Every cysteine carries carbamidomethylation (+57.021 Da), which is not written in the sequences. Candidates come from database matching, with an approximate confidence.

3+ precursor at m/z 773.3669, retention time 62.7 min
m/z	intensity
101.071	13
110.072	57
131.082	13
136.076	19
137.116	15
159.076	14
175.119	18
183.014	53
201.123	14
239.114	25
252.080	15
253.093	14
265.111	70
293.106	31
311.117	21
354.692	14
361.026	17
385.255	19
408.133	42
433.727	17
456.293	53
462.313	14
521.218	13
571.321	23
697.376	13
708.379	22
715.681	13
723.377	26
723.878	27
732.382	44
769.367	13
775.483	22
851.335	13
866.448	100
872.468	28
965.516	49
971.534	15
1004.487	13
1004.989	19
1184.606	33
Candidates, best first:
1. (ac)-MHDLNTDQENLVGTHDAPIR, probability 90%
Molecular formula: C96H152N30O35S; Precursor mass error: +1.4 ppm; Measured neutral mass: 2317.079 Da; Order not fixed by the main ion series: D3-L11, G13-T14, P18-I19
Assigned peaks: {"imm Q": 101.071, "imm H": 110.072, "int(GT-CO)": 131.082, "int(GT)": 159.076, "y1": 175.119, "int(TH)": 239.114, "int(HD)": 253.093, "b2-H2O": 293.106, "b2": 311.117, "y6^2": 354.692, "y3": 385.255, "b3-H2O": 408.133, "y8^2": 433.727, "y4": 456.293, "b4-H2O": 521.218, "y5": 571.321, "y6": 708.379, "y19^3": 715.681, "b7-H2O": 851.335, "y8": 866.448, "y9": 965.516, "y18^2": 1004.487, "y18^2 M+1": 1004.989}

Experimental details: Sample organism: Homo sapiens. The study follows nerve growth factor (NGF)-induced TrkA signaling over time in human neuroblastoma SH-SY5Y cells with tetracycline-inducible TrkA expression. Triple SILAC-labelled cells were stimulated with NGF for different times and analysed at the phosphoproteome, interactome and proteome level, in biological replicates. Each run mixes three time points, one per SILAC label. Sample details: strain: SH-SY5Y; material: cells; genotype: tetracycline-inducible TrkA expression, induced; treatment: NGF, unstimulated control (SILAC mix); method: Q Exactive, triple SILAC labelling; extract: whole proteome, fractionated; silac time points: 0, 24, 48 h; fraction: F8. The digest was prepared with trypsin. The experiment used HCD for fragmentation.